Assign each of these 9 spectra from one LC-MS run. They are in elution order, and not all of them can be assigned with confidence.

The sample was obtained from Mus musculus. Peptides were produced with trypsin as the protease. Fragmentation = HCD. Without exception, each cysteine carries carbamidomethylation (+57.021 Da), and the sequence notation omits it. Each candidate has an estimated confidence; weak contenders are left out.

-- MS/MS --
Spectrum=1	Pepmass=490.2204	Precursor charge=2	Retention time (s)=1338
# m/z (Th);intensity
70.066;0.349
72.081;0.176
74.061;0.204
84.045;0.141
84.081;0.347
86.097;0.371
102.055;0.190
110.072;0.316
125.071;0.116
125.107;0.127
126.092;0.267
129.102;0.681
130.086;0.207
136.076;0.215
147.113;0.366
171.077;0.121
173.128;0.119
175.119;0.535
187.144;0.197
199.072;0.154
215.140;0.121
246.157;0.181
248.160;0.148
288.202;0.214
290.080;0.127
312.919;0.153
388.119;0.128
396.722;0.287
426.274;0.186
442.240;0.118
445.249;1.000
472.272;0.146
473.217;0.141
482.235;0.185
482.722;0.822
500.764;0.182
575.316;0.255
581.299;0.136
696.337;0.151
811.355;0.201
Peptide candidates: no peptide assigned

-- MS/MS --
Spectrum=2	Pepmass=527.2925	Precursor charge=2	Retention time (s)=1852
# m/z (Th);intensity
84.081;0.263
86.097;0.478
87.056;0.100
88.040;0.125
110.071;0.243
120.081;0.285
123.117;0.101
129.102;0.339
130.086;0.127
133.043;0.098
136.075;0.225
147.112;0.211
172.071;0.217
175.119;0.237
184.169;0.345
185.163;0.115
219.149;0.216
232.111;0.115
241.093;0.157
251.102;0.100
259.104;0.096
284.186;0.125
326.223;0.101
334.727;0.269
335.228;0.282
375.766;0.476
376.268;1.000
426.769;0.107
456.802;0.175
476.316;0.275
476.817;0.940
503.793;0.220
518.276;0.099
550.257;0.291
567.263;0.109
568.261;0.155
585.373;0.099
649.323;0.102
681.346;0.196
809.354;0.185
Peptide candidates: not identified

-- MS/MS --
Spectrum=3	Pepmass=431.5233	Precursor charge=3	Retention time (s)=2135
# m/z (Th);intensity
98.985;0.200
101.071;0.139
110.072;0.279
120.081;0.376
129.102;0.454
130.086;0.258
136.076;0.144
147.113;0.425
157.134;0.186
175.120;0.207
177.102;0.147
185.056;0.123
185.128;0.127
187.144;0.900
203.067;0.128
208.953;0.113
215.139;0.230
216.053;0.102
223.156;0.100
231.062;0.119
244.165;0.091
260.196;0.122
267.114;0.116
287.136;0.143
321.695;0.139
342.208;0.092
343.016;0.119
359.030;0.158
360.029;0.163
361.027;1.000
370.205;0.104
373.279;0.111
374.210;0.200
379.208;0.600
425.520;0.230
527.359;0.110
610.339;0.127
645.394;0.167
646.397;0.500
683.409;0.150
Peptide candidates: unidentified

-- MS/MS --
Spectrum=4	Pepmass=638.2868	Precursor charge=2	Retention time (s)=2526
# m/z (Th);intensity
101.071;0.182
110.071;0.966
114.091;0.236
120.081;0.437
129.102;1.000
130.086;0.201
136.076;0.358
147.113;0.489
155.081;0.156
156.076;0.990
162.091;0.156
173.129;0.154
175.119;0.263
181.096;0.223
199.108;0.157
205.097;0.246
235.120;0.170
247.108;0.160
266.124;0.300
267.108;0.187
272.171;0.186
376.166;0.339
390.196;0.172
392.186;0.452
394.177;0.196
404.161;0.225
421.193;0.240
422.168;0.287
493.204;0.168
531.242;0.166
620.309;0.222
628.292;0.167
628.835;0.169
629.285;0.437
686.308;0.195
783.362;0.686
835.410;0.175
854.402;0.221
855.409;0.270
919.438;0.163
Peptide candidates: unidentified

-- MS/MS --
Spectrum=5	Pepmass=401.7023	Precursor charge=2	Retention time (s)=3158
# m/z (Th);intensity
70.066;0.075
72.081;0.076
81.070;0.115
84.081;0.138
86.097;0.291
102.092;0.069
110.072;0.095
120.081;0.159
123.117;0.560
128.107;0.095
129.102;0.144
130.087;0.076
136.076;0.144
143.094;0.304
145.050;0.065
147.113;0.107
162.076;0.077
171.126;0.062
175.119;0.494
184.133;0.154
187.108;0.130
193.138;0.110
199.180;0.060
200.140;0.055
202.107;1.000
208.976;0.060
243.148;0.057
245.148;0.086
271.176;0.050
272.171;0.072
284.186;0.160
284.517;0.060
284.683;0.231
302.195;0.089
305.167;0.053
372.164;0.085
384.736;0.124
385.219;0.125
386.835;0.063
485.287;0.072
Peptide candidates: not identified

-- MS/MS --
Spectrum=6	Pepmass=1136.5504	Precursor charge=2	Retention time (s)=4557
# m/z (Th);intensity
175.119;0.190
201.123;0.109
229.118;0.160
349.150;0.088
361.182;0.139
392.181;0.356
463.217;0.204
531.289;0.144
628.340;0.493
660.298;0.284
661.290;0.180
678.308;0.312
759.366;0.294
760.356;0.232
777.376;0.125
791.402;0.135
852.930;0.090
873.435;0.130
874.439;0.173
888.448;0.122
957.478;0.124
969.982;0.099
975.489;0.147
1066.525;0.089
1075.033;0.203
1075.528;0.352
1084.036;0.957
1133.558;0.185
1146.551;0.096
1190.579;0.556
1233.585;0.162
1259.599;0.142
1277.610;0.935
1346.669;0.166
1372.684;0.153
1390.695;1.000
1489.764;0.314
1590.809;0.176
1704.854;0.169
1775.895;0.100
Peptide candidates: not identified

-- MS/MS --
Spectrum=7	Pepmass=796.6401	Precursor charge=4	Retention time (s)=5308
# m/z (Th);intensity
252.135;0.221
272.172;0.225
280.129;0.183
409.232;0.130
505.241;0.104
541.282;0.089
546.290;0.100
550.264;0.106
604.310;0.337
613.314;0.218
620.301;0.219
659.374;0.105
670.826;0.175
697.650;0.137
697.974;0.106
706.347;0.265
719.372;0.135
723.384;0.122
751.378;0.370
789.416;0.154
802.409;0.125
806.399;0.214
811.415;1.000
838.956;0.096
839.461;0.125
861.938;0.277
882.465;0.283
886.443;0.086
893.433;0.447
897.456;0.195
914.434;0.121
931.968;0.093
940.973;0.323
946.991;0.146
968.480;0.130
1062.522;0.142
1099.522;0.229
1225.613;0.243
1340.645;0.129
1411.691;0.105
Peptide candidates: unassigned
Several fragments fit a peptide of similar m/z: ILANLEQGLAEDGGLSSVTQESR [z=3] - 620.301 [y5] | 719.372 [y6] | 806.399 [y7] | 839.461 [b8] | 893.433 [y8]

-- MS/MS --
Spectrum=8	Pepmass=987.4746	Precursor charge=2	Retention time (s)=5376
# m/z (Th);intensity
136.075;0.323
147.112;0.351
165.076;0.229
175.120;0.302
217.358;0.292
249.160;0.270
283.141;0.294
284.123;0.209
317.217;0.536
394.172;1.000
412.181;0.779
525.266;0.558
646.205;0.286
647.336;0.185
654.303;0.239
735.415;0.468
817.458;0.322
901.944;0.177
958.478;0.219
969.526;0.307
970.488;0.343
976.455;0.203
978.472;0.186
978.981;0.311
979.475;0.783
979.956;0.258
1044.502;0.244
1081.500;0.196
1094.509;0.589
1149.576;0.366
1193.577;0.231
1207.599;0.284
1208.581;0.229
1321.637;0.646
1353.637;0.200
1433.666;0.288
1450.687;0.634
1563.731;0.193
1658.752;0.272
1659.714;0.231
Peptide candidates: no reliable match

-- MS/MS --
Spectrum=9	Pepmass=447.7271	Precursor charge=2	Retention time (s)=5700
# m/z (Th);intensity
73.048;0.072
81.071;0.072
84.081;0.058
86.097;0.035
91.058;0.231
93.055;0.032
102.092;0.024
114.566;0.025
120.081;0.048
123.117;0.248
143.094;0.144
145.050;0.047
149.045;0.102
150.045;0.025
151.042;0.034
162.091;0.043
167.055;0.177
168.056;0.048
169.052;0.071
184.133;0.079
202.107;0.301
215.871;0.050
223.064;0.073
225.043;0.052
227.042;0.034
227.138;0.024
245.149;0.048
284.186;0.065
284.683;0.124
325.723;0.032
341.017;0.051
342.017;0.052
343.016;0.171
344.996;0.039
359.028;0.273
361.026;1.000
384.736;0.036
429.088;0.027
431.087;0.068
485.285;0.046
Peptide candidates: not identified